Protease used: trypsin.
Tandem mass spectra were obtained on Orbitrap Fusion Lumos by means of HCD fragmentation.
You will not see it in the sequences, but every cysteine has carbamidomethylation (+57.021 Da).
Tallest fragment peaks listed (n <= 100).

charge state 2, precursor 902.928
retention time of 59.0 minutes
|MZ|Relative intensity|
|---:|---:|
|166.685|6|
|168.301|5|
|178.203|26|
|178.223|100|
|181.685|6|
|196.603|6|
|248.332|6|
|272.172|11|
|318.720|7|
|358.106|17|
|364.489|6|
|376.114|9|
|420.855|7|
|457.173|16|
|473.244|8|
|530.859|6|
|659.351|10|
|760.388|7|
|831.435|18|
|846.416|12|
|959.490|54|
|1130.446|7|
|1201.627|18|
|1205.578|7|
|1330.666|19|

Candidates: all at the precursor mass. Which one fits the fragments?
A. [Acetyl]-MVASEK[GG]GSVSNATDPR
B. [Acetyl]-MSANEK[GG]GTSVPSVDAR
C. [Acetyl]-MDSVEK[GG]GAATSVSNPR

Option C. Totals of matched b and y ions: 1 for A, 0 for B and 9 for C.

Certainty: 99%
Fragment matches: 272.17: y2; 358.11: b3-H2O; 376.11: b3; 457.17: b4-H2O; 473.24: y4; 659.35: y6; 760.39: y7; 831.44: y8; 959.49: y10; 1201.63: y11; 1330.67: y12